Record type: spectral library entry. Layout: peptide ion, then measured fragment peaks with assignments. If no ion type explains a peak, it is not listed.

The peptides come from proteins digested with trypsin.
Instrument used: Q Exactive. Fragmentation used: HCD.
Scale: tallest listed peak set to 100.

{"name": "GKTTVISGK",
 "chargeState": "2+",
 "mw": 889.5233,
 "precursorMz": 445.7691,
 "productMz": [72.082, 74.061, 84.081, 86.097, 101.108, 129.102, 130.086, 147.113, 168.113, 169.097, 185.165, 186.124, 187.108, 201.123, 204.134, 213.159, 269.161, 273.156, 284.160, 287.171, 291.166, 302.171, 404.250, 417.257, 436.764, 487.286, 503.320, 604.366, 669.389, 687.406, 705.414],
 "relInt": [5, 4, 20, 5, 2, 100, 6, 12, 2, 10, 2, 46, 2, 3, 10, 2, 4, 1, 6, 5, 20, 4, 13, 3, 13, 2, 6, 14, 2, 6, 31],
 "annotation": ["V immonium", "T immonium", "K-NH3 immonium", "L/I immonium", "K immonium", "y1-H2O", "y1-NH3", "y1", "b2-H2O", "b2-NH3", "internal VI-CO", "b2", "y2-NH3", "internal TV", "y2", "internal VI", "b3-H2O", "y3-H2O", "internal TTV-H2O", "b3", "y3", "internal TTV", "y4", "y8^2+", "parent-H2O^2+", "b5", "y5", "y6", "b7-H2O", "b7", "y7"]}
ID confidence: 0.99

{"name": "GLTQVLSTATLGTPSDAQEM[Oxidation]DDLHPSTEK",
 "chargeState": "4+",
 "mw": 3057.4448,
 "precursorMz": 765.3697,
 "productMz": [213.159, 215.139, 228.134, 230.114, 254.150, 272.161, 300.119, 329.182, 343.160, 382.210, 400.219, 481.280, 482.263, 499.287, 561.288, 605.928, 612.372, 698.347, 758.832, 811.435, 859.865, 876.390, 899.376, 908.388, 926.461, 954.530, 958.916, 972.536, 978.416, 987.422, 1034.961, 1041.497, 1043.971, 1085.480, 1317.565],
 "relInt": [7, 9, 22, 29, 9, 12, 7, 11, 12, 14, 7, 7, 8, 17, 83, 37, 10, 15, 8, 10, 8, 21, 11, 100, 10, 13, 11, 7, 43, 40, 12, 11, 8, 13, 8],
 "annotation": ["internal VL", "internal LT", "internal QV", "internal TQ", "b3-H2O", "b3", "internal PSD", "internal TQV", "internal GTPS", "b4-H2O", "b4", "b5-H2O", "b5-NH3", "b5", "y5", "y16^3+", "b6", "y6", "y13^2+", "y7", "y15^2+", "y16-CH4SO^2+", "y16-H2O^2+", "y16^2+", "y8", "b10-H2O", "y17^2+", "b10", "y18-H2O^2+", "y18^2+", "y19-H2O^2+", "y9", "y19^2+", "y20-H2O^2+", "y11"]}
ID confidence: 0.99

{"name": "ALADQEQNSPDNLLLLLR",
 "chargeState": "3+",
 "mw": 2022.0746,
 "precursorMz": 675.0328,
 "productMz": [157.134, 175.119, 185.129, 256.165, 288.203, 315.129, 327.129, 341.217, 371.191, 401.286, 440.214, 444.170, 499.250, 514.372, 533.835, 553.296, 627.454, 628.291, 740.540, 756.354, 854.584, 940.399, 957.426, 969.610, 1049.636, 1066.657, 1153.696],
 "relInt": [48, 33, 40, 13, 18, 8, 19, 5, 8, 37, 7, 6, 6, 81, 26, 5, 100, 7, 18, 7, 22, 7, 17, 19, 12, 60, 8],
 "annotation": ["a2", "y1", "b2", "b3", "y2", "internal ADQ", "internal PDN", "internal NLL", "b4", "y3", "internal PDNL", "internal ADQE", "b5", "y4", "y9^2+", "internal PDNLL", "y5", "b6", "y6", "b7", "y7", "b9-NH3", "b9", "y8", "y9-NH3", "y9", "y10"]}
ID confidence: 0.99

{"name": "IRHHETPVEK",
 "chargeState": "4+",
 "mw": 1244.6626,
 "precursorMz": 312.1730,
 "productMz": [101.108, 102.055, 110.072, 112.088, 127.087, 129.102, 130.086, 147.113, 236.642, 258.145, 270.193, 272.659, 276.155, 337.180, 343.172, 375.223, 378.698, 387.704, 407.252, 436.226, 544.312],
 "relInt": [9, 10, 27, 3, 13, 100, 30, 68, 3, 44, 4, 12, 17, 32, 3, 6, 21, 47, 15, 4, 7],
 "annotation": ["K immonium", "E immonium", "H immonium", "R-NH3 immonium", "b2-NH3^2+", "y1-H2O", "y1-NH3", "y1", "y4^2+", "y2-H2O", "b2", "b4^2+", "y2", "b5^2+", "y6-NH3^2+", "y3", "b6-H2O^2+", "b6^2+", "b3", "b7^2+", "b4"]}
ID confidence: 0.99